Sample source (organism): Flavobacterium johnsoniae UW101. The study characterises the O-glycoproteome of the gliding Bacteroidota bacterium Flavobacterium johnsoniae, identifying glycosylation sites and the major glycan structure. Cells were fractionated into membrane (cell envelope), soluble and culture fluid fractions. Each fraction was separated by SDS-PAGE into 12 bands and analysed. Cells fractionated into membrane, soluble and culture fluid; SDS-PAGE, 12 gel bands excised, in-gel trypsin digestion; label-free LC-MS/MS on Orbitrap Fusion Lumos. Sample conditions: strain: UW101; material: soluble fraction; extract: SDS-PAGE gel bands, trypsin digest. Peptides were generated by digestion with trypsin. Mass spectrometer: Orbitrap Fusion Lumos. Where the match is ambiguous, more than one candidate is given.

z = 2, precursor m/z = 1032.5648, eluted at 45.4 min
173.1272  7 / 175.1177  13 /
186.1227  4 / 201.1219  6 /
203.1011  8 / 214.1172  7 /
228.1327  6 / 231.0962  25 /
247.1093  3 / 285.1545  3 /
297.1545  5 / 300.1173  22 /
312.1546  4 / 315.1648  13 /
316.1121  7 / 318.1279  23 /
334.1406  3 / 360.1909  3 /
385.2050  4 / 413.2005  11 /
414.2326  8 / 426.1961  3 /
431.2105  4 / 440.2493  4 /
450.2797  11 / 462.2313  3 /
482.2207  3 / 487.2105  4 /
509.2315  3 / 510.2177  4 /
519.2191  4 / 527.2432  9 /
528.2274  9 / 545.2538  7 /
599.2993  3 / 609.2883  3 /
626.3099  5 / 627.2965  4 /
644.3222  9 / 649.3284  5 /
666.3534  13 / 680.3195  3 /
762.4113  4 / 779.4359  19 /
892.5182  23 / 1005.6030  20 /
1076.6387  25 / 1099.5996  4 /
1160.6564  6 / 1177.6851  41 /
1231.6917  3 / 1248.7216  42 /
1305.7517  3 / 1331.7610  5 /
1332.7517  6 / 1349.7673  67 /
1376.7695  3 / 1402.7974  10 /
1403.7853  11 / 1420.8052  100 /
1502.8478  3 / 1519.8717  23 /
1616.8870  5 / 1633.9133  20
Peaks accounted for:
y1 +R: 175.1177
y3 +FK: 450.2797
y5 +SE: 666.3534
y6 +L: 779.4359
y7 +I: 892.5182
y8 +I: 1005.6030
y9 +A: 1076.6387
y10 +T: 1177.6851
y11 +A: 1248.7216
y12 +T: 1349.7673
y13 +A: 1420.8052
y14 +V: 1519.8717
y15 +N: 1633.9133
b2 +TE: 231.0962
b3 +S: 318.1279
b4 +L: 431.2105
b5 +N: 545.2538
b6 +V: 644.3222
y5-NH3: 649.3284
y6-NH3: 762.4113
y10-NH3: 1160.6564
y11-NH3: 1231.6917
y12-H2O: 1331.7610
y12-NH3: 1332.7517
y13-H2O: 1402.7974
y13-NH3: 1403.7853
y14-NH3: 1502.8478
y15-NH3: 1616.8870
b3-H2O: 300.1173
b4-H2O: 413.2005
b5-H2O: 527.2432
b5-NH3: 528.2274
b6-H2O: 626.3099
b6-NH3: 627.2965
a2: 203.1011
internal SL-CO: 173.1272
internal NV-CO: 186.1227
internal SL: 201.1219
internal NV: 214.1172
internal LN: 228.1327
internal NVA: 285.1545
internal SLN-H2O: 297.1545
internal SLN: 315.1648
internal SLNV: 414.2326
Sequence: TESLNVATATAIILSEFKR [firm]
Modifications: none
Molecular formula: C91H154N24O30
Precursor error: -5.4 ppm
Matched intensity: 90%
Source protein: tRNA/rRNA methyltransferase (SpoU) (Fjoh_1465, A5FJW9)
Location: 222-240
Observed mass: 2063.115 Da
Order taken from the database: T1-E2, S15-E16, F17-K18